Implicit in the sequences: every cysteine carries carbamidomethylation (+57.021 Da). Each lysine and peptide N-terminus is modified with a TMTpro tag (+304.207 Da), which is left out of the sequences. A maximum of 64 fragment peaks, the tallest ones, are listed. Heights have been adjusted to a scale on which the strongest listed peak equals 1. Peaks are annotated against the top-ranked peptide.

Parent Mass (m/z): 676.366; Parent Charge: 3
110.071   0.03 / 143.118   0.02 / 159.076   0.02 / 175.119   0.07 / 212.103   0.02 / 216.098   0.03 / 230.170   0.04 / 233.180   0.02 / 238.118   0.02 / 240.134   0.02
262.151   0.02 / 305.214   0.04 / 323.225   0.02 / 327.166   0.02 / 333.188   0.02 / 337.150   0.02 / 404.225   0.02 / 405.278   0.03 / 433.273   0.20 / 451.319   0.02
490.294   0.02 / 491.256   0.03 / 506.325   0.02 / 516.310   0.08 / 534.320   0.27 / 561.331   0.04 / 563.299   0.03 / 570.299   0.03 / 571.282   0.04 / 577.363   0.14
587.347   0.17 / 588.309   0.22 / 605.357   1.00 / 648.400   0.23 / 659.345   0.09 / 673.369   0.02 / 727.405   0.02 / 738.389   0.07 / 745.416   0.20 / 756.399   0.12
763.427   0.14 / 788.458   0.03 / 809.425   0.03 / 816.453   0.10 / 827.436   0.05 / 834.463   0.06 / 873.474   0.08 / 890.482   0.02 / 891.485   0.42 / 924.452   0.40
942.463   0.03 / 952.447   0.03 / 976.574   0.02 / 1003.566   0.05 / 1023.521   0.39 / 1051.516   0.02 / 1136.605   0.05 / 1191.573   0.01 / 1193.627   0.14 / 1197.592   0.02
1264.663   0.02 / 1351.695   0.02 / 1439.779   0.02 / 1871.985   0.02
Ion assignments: y1 +R at 175.119, y2 +S at 262.151, y3 +A at 333.188, y4 +A at 404.225, y5 +S at 491.256, y6 +P at 588.309, y7 +A at 659.345, y8 +P at 756.399, y9 +A at 827.436, y10 +D[Dehydrated] at 924.452, y11 +V at 1023.521, y12 +L at 1136.605, y13 +G at 1193.627, y14 +A at 1264.663, y15 +S at 1351.695, b1 +Q at 433.273, b2 +T at 534.320, b3 +A at 605.357, b5 +AS at 763.427, b6 +A at 834.463, b7 +G at 891.485, b13 at 1439.779, y6-H2O at 570.299, y6-NH3 at 571.282, y8-H2O at 738.389, y9-H2O at 809.425, b2-H2O at 516.310, b3-H2O at 587.347, b5-H2O at 745.416, b6-H2O at 816.453, b7-H2O at 873.474, a1 at 405.278, a2 at 506.325, a3 at 577.363, internal AS at 159.076, internal SAG at 216.098, internal APA at 240.134, internal APSA at 327.166, internal D[Dehydrated]APA at 337.150, intact tag at 305.214
Candidate: QTAASAGLVD[Dehydrated]APAPSAASR
Est. probability: 90%
Mods: dehydration on D10; Formula: C80[13C]7H144N24[15N]2O29; Share of listed intensity explained: 86%; Bonds covered: 18 of 18; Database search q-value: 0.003; Protein match: Synapsin-2 (Syn2, Q63537); Taxon: Rattus norvegicus

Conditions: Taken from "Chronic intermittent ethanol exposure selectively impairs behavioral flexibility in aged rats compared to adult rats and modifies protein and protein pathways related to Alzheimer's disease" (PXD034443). Taxon: Rattus norvegicus. Sample details: material: hippocampus; time: young adult (8 weeks old at start); tmt mix: ethanol gavage and water gavage rats; fraction: 19. Enzyme: trypsin. Spectra from Q Exactive HF.